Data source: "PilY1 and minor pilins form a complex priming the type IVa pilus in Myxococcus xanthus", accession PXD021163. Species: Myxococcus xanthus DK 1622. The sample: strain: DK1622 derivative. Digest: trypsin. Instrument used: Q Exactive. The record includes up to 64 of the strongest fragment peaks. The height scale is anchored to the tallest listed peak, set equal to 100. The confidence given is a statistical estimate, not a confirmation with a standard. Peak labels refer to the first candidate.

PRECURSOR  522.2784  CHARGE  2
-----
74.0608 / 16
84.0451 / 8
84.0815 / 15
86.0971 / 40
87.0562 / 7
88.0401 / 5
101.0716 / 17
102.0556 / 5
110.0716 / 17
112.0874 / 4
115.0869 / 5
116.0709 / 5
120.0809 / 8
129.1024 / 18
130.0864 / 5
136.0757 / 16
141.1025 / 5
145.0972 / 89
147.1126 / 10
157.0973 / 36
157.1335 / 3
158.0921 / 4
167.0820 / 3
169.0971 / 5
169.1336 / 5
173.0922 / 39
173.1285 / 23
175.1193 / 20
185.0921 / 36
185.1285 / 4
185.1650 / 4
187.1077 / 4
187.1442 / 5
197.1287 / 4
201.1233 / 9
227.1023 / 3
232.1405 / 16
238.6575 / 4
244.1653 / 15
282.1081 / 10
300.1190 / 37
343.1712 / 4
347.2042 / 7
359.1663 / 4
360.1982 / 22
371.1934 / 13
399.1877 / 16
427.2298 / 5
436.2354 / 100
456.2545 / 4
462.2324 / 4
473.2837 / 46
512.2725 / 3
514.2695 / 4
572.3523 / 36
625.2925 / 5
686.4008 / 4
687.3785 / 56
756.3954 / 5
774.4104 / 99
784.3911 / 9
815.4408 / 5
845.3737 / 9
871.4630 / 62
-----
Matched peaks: 74.06 [a1]; 84.05 [Q-NH3 immonium]; 86.10 [L/I immonium]; 88.04 [D immonium]; 101.07 [Q immonium]; 112.09 [R-NH3 immonium]; 141.10 [int. AP-CO]; 145.10 [a2]; 157.10 [int. PS-CO]; 158.09 [y1-NH3]; 167.08 [int. PS-H2O]; 169.10 [int. AP]; 173.09 [b2]; 175.12 [y1]; 185.09 [int. PS]; 232.14 [y2]; 282.11 [int. PSD-H2O]; 300.12 [int. PSD]; 343.17 [y3-NH3]; 360.20 [y3]; 399.19 [int. PSDV]; 427.23 [y8-H2O(2+)]; 436.24 [y8(2+)]; 456.25 [y4-NH3]; 473.28 [y4]; 512.27 [int. PSDVL]; 572.35 [y5]; 687.38 [y6]; 756.40 [y7-H2O]; 774.41 [y7]; 871.46 [y8]
Interpretation: TAPSDVLQGR (near certain, 99%)
Calculated mass: 1042.5407 Da; Error: +1.5 ppm; Matched intensity: 77%; Bond coverage: 8 of 9; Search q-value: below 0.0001; Protein match: Receptor family ligand-binding protein (MXAN_1262, Q1DCV4); Residues: 188-197; Measured neutral mass: 1042.542 Da